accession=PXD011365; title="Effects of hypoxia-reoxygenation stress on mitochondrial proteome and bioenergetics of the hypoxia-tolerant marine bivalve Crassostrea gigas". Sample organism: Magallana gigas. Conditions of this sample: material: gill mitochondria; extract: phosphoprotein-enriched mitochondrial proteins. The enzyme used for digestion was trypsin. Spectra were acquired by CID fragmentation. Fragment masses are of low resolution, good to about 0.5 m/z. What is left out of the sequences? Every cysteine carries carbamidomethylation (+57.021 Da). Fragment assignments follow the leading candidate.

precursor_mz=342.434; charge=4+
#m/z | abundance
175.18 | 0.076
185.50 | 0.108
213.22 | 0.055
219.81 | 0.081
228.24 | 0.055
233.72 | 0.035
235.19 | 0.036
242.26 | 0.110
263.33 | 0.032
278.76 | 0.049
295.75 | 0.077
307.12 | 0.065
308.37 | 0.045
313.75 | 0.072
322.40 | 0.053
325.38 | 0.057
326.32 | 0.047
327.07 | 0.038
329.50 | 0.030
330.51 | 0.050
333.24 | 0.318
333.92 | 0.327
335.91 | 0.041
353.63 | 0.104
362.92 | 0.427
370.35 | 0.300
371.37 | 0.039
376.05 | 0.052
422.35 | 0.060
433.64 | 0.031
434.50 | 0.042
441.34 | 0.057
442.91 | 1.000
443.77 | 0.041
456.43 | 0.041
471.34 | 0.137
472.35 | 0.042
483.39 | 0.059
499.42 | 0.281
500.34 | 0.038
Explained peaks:
175.18: y1
185.50: b3 2+
242.26: b2 or b4 2+
333.24: y7 3+
362.92: y5 2+
370.35: b3
371.37: b3 iso1
442.91: y6 2+
483.39: b4
499.42: y7 2+
Candidate peptides:
* KLQLCEEYKR | very strong, 99%
Modified residues: only the fixed ones | Molecular formula: C59H99N17O18S | Calculated mass: 1365.7075 Da | Share of listed intensity explained: 59% | Order not shown by the fragments: K1-Q3, E6-K9